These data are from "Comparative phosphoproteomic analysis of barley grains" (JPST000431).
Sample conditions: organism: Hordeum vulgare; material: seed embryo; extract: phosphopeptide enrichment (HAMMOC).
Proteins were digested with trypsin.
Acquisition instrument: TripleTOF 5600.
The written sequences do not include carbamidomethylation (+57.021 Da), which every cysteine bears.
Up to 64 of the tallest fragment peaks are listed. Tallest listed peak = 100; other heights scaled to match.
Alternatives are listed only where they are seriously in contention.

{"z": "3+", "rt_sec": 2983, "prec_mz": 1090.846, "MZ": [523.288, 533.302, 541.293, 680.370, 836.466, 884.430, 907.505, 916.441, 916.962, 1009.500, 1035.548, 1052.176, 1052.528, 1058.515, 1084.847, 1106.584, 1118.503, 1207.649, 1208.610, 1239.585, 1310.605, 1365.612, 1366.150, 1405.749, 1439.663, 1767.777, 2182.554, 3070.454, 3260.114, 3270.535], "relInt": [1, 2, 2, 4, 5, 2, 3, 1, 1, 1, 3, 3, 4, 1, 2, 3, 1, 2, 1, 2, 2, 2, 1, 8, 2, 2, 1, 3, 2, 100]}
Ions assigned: 533.302 -> y5, 680.370 -> y6 +F, 836.466 -> y8 +GV, 907.505 -> y9 +A, 1035.548 -> y10 +Q, 1106.584 -> y11 +A, 1207.649 -> y12 +T, 1405.749 -> y14 +PT, 916.441 -> y18^2+, 1365.612 -> y26^2+, 3070.454 -> y29 +PKD, 541.293 -> b5, 1009.500 -> b9, 1239.585 -> b11 +ET, 1310.605 -> b12 +A, 1439.663 -> b13 +E, 1118.503 -> b21^2+, 523.288 -> b5-H2O, 1767.777 -> b17-H3PO4, 1084.847 -> prec-H2O^3+, 3270.535 -> prec
Call: LSPKDPQQDETAEGSTT[+79.9663]PTTAQAGVFGSLTR, tentative, 45%; or LSPKDPQQDETAEGS[+79.9663]TTPTTAQAGVFGSLTR, speculative, 30%; or LSPKDPQQDETAEGST[+79.9663]TPTTAQAGVFGSLTR, speculative, 10%